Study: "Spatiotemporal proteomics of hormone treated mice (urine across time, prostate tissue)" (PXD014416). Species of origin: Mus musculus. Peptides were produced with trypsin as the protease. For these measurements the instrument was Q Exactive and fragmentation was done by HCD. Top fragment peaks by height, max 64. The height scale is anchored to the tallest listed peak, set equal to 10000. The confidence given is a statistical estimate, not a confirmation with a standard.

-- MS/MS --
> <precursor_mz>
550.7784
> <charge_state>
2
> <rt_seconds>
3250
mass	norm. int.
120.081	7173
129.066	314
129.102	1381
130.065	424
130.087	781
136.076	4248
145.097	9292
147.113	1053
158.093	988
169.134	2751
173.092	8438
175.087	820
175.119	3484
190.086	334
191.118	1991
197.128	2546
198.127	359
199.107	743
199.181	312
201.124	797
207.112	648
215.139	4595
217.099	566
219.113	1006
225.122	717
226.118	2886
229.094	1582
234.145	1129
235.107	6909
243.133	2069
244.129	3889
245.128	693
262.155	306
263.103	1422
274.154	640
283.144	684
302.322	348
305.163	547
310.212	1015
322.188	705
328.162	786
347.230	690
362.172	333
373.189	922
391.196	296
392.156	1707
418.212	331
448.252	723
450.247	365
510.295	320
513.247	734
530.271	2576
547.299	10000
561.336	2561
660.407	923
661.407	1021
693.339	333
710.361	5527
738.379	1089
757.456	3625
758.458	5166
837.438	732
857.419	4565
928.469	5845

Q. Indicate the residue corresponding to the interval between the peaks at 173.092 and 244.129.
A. Gap of 71.037 observed, consistent with residue mass 71.037 for alanine (A).

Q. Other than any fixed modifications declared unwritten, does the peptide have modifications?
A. No, none.

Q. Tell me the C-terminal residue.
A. R, arginine.

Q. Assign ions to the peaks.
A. 547.30 y4 | 145.10 a2 | 173.09 b2 | 120.08 immonium F | 928.47 y7 | 710.36 y5 | 136.08 immonium Y | 244.13 b3 | 175.12 y1 | 226.12 b3-H2O | 530.27 y4-NH3 | 191.12 AF-CO internal | 219.11 AF internal | 158.09 y1-NH3 | 373.19 b4-H2O | 322.19 y2 | 274.15 y4++ | 305.16 y2-NH3 | 450.25 y3 | 693.34 y5-NH3 | 391.20 b4

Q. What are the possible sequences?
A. TAAFYPQFR - 99%

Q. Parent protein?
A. Seminal vesicle secretory protein 3A (Svs3a, F2Z472), residues 207 to 215 (not unique: other genes encoding it, 1).